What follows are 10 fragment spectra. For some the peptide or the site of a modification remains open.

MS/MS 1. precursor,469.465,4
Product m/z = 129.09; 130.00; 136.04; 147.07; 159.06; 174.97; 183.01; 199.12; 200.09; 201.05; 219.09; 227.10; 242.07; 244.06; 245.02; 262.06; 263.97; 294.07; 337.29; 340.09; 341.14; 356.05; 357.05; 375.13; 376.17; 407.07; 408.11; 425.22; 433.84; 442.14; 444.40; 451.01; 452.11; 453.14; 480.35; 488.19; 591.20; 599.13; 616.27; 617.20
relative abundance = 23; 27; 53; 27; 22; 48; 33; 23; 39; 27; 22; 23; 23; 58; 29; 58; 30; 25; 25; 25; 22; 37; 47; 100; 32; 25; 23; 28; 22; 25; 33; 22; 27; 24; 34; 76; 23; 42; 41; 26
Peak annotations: y1 (174.97); y2 (262.06); y3 (375.13); y4 (488.19); y5 (616.27); b2 (219.09); b4-H3PO4 (451.01); immonium Y (136.04); y3+i (376.17)
Likeliest peptide: AM[Oxidation]S[Phospho]YVELT[Phospho]TSKLISR (confidence 0.35); or AM[Oxidation]S[Phospho]YVELTT[Phospho]SKLISR (confidence 0.20); or AM[Oxidation]S[Phospho]Y[Phospho]VELTTSKLISR (confidence 0.15); or AM[Oxidation]S[Phospho]YVELTTS[Phospho]KLISR (confidence 0.15)
The peaks do not settle the modification site.

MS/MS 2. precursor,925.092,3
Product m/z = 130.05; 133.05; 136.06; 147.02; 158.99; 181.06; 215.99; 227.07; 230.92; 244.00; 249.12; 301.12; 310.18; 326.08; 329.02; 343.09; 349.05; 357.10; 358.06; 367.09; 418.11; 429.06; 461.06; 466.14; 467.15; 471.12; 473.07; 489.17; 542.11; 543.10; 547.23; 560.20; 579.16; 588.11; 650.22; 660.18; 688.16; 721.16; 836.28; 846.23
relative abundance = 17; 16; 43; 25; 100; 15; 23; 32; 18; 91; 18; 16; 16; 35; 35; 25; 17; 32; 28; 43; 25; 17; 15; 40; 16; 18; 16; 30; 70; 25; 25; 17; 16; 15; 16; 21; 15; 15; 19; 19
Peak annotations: no assignments
Likeliest peptide: unassigned

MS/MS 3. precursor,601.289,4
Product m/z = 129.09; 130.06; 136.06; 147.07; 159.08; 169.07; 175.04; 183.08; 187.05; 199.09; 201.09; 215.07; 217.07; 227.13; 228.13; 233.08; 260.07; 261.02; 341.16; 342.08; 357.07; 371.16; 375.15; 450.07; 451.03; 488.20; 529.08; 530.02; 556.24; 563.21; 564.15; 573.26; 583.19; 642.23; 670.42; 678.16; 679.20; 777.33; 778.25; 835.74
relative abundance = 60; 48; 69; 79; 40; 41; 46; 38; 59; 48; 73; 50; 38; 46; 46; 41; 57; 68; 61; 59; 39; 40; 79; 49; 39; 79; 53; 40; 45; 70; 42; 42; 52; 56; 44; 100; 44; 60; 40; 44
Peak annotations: no assignments
Likeliest peptide: no reliable match

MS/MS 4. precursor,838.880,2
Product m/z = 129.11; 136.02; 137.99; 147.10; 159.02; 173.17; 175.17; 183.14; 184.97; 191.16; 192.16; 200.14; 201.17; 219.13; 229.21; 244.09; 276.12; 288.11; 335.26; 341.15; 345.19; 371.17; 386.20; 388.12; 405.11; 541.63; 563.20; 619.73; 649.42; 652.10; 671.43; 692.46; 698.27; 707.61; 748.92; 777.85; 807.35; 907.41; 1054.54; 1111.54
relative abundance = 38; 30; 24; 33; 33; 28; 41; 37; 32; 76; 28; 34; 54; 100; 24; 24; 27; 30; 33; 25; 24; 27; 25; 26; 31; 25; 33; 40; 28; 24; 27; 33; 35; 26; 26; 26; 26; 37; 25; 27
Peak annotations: y1 (147.10); y3 (345.19); y6 (692.46); y9 (907.41); y11²⁺ (649.42); y1-H2O (129.11); b2-H3PO4 (183.14); b9-H2O (1054.54)
Likeliest peptide: T[Phospho]VVFY[Phospho]ASGSFLPTK (confidence 0.75); or TVVFY[Phospho]AS[Phospho]GSFLPTK (confidence 0.05)
The peaks do not settle the modification site.

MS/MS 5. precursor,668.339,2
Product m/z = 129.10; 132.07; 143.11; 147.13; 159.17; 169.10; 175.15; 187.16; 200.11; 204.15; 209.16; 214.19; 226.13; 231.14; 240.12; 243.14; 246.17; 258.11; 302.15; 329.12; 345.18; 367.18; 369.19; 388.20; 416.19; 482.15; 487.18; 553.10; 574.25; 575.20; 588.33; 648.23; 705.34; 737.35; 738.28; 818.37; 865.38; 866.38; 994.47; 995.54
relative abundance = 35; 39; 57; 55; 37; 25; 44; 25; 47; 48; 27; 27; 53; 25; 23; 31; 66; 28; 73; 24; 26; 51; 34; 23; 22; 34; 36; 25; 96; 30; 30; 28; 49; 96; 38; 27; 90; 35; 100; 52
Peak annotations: y1 (147.13); y2 (204.15); y3 (367.18); y4 (482.15); y9 (994.47); y1-H2O (129.10); y2-NH3 (187.16); y9+i (995.54)
Likeliest peptide: DLLLVNADDYGK (confidence 0.80)

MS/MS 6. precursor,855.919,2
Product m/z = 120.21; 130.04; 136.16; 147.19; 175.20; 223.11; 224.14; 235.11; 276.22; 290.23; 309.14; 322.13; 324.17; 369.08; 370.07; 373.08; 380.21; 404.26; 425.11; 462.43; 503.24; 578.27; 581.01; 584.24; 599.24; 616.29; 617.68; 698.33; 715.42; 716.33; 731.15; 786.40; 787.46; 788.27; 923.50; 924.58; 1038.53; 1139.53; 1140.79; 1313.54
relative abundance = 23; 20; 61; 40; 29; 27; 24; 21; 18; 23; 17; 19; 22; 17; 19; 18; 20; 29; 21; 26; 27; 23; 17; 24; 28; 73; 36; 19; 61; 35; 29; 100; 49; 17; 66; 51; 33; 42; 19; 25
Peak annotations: no assignments
Likeliest peptide: none found

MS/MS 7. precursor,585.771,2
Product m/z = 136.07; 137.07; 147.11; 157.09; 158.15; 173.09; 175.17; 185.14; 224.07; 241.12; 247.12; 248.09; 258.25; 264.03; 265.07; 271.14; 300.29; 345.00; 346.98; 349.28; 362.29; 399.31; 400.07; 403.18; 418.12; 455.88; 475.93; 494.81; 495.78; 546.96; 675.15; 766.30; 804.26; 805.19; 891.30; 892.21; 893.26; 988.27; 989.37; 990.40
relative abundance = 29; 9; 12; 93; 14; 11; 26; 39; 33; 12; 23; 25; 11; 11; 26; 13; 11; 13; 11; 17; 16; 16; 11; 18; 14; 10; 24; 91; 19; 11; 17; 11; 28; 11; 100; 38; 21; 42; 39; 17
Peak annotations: no assignments
Likeliest peptide: none found

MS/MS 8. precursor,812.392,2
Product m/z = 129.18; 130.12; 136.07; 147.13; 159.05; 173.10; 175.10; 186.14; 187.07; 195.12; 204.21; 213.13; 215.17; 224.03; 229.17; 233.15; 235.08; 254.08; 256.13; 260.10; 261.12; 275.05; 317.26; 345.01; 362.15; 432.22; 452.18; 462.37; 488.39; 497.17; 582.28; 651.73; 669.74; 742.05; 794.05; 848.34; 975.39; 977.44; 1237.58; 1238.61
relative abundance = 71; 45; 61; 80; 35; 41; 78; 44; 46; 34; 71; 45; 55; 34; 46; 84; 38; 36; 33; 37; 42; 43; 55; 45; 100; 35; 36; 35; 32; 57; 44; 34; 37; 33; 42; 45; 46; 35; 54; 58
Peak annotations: no assignments
Likeliest peptide: none found

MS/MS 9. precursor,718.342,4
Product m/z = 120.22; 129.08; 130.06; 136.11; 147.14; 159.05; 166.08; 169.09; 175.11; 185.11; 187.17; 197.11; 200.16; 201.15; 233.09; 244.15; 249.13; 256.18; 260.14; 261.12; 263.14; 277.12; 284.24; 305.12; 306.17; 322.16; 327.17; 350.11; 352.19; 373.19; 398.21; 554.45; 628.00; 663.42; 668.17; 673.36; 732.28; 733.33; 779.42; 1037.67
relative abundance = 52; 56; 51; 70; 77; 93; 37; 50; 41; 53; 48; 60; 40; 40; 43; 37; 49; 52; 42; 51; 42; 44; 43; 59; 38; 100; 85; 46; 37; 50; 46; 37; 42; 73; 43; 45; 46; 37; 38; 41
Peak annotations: no assignments
Likeliest peptide: no reliable match

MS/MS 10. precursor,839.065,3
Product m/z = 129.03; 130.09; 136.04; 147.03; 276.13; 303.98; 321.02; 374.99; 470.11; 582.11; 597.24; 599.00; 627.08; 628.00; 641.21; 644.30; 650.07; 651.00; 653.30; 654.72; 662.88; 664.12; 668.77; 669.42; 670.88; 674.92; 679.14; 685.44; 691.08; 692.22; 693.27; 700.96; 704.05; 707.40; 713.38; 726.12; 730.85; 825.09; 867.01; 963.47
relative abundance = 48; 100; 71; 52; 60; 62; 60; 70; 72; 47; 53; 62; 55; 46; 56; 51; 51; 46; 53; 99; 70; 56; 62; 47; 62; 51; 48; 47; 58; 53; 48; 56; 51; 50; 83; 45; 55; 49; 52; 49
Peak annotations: no assignments
Likeliest peptide: not identified

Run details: Sample organism: Mus musculus. Acquisition was done on Orbitrap Fusion Lumos. Fragment masses are of low resolution, good to about 0.5 m/z.